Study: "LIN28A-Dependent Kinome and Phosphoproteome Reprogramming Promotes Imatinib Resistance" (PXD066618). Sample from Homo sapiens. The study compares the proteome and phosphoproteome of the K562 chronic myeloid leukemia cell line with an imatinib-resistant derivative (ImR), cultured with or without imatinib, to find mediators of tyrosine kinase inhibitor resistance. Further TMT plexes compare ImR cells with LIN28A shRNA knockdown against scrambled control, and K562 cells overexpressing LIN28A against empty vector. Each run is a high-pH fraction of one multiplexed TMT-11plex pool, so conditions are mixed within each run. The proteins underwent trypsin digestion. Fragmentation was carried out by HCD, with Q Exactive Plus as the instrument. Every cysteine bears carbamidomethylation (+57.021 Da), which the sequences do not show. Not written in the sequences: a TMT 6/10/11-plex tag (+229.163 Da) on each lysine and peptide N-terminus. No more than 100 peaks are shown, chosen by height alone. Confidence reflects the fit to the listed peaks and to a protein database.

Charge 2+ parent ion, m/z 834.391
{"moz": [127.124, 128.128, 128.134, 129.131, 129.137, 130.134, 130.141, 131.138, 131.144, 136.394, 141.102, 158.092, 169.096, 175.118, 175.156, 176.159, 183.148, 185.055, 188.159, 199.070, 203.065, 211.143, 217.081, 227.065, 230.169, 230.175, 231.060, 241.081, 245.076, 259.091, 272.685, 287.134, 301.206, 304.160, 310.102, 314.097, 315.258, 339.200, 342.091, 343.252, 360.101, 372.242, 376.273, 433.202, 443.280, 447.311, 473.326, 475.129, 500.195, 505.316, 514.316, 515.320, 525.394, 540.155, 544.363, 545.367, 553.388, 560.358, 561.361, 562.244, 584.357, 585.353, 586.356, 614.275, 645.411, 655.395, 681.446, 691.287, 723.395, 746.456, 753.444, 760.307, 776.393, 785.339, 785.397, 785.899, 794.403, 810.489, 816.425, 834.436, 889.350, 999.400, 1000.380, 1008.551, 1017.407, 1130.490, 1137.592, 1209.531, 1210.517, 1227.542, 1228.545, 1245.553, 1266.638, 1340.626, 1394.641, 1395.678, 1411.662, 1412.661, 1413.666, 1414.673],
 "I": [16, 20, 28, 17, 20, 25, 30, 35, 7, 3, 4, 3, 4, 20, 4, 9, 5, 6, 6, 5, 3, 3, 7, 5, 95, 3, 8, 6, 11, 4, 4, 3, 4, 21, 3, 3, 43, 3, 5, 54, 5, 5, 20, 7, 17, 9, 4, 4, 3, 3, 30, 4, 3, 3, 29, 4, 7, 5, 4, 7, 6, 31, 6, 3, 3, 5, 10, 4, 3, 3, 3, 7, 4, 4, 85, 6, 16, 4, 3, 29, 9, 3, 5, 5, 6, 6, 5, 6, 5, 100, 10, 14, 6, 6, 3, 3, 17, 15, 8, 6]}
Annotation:
y10-H3PO4: 1227.54
whole tag: 230.17
parent-H3PO4²⁺: 785.40
b1: 343.25
a1: 315.26
reporter: 131.14
reporter: 130.14
reporter: 128.13
reporter: 130.13
y2: 304.16
reporter: 128.13
reporter: 129.14
y1: 175.12
reporter: 129.13
reporter: 127.12
b4: 681.45
y10-H3PO4 13C: 1228.55
y7-H3PO4: 889.35
y6-H3PO4: 760.31
y4: 562.24
y3: 433.20
reporter: 131.14
b3: 553.39
y9-H3PO4: 1130.49
y8-H3PO4: 1017.41
parent-H3PO4²⁺ 13C: 785.90
b9-H3PO4: 1266.64
int. EE-H2O: 241.08
int. PL-CO: 183.15
b8-H3PO4: 1137.59
b7-H3PO4: 1008.55
b5: 810.49
y5: 691.29
int. EE: 259.09
b10-H3PO4: 1395.68
int. PL: 211.14
a3: 525.39
y1-NH3: 158.09
y10-H3PO4²⁺: 614.28
int. PLQ: 339.20
y2-NH3: 287.13
Plausible peptides:
* LPLQES(ph)EEEER (99%)
Formula: C64[13C]4H112N16[15N]O29P
Monoisotopic mass: 1666.7654 Da
Intensity explained: 63%
Bond coverage: 9 of 10
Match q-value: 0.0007
Protein match: Nuclear autoantigen Sp-100 (SP100, P23497)
Residues whose order the peaks leave open: P2-L3